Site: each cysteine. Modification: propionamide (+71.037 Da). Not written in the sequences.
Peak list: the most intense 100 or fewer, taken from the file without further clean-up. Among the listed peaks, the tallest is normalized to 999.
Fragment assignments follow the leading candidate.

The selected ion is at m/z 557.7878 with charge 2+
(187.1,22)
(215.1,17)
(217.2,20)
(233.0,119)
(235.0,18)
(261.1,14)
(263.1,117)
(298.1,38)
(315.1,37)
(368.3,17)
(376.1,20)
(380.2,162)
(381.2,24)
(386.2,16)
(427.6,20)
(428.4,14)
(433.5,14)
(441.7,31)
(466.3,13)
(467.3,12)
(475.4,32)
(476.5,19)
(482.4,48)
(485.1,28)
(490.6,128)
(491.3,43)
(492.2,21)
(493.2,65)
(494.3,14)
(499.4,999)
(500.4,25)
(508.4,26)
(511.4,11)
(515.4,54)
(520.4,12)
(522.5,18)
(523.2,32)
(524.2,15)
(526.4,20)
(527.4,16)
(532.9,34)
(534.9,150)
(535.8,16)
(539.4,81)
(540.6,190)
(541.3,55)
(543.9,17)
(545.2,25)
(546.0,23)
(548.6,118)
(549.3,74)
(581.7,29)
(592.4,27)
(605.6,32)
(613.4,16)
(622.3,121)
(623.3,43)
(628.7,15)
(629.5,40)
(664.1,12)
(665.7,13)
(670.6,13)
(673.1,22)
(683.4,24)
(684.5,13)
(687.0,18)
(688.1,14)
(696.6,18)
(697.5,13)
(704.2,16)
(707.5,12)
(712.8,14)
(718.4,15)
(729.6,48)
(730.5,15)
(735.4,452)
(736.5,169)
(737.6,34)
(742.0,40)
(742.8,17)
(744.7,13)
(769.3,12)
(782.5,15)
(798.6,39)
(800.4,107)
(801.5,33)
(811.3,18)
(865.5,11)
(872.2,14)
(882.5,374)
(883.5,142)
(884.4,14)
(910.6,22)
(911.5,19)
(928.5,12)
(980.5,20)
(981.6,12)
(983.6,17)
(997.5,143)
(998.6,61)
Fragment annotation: 233.0 (y2) | 298.1 (b2-17) | 315.1 (b2) | 380.2 (y3) | 381.2 (y3 iso1) | 493.2 (y4) | 494.3 (y4 iso1) | 499.4 (b8^2+) | 523.2 (b4) | 524.2 (b4 iso1) | 548.6 (prec-18^2+) | 592.4 (y5) | 622.3 (b5) | 623.3 (b5 iso1) | 735.4 (b6) | 736.5 (b6 iso1) | 800.4 (y7) | 801.5 (y7 iso1) | 882.5 (b7) | 883.5 (b7 iso1) | 997.5 (b8) | 998.6 (b8 iso1)
Best candidate: WQAHVIFDV
Confidence: very strong
Alternative assignments: n/a
Theoretical neutral mass: 1113.5607 Da; Bonds covered: 6 of 8

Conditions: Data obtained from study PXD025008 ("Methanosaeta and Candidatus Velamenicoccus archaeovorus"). Metaproteomics of a methanogenic limonene-degrading enrichment culture containing Methanosaeta and the Omnitrophica (OP3) epibiont Candidatus Velamenicoccus archaeovorus, to study its predatory metabolism. Two replicate cultures were split by differential centrifugation into three cell fractions (10kS cells, 100S aggregates, 100S cells), each separated by SDS-PAGE into 10 gel slices. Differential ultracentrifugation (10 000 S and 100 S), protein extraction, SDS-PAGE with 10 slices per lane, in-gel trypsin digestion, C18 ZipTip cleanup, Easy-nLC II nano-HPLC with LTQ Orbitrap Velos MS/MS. Sample details: run type: fraction series; organism: Methanosaeta and Candidatus Velamenicoccus archaeovorus (enrichment culture); material: cells; medium: methanogenic medium with limonene as carbon source; extract: 10 000 S pellet (10kS cells); fraction: gel slice 10. Peptides were generated by digestion with trypsin. Instrument and fragmentation method: LTQ Orbitrap Velos, CID. Fragments were measured at unit resolution, so match them within 0.5 m/z.